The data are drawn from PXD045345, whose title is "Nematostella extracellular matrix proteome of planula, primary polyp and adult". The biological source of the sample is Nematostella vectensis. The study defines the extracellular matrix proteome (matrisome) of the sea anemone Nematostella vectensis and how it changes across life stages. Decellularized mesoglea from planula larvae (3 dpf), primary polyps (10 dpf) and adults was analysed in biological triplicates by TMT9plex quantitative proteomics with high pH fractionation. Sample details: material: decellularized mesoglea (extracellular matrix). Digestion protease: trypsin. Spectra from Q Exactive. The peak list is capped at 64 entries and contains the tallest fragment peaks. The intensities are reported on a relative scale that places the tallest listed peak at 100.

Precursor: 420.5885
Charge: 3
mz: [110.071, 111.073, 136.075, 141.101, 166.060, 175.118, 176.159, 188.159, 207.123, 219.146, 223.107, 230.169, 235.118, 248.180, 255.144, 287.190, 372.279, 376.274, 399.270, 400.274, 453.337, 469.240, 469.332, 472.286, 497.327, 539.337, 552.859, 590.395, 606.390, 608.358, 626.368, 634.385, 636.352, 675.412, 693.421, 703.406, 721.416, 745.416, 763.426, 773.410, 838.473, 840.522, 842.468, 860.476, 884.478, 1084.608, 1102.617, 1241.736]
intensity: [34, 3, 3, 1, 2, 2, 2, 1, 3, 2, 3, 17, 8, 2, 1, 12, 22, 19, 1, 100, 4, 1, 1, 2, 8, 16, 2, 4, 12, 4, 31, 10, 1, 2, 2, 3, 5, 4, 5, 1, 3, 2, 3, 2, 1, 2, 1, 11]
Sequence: [+229.1629]-GIPHSYK[+229.1629] 99%
Error: -0.2 ppm
Matched intensity: 86%
Bond coverage: 6 of 6
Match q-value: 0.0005
Protein match: Glucosamine 6-phosphate N-acetyltransferase (NEMVEDRAFT_v1g242429, A7S2M4)
Residues: 130-136
Organism: Nematostella vectensis
Interpreted peaks: {"376.274": "y1", "539.337": "y2", "626.368": "y3", "763.426": "y4", "860.476": "y5", "287.190": "b1", "400.274": "b2", "497.327": "b3", "634.385": "b4", "721.416": "b5", "884.478": "b6", "608.358": "y3-H2O", "745.416": "y4-H2O", "842.468": "y5-H2O", "703.406": "b5-H2O", "372.279": "a2", "469.332": "a3", "606.390": "a4", "693.421": "a5", "207.123": "internal PH-CO", "235.118": "internal PH", "110.071": "immonium H", "136.075": "immonium Y", "230.169": "tag ion", "111.073": "immonium H iso1"}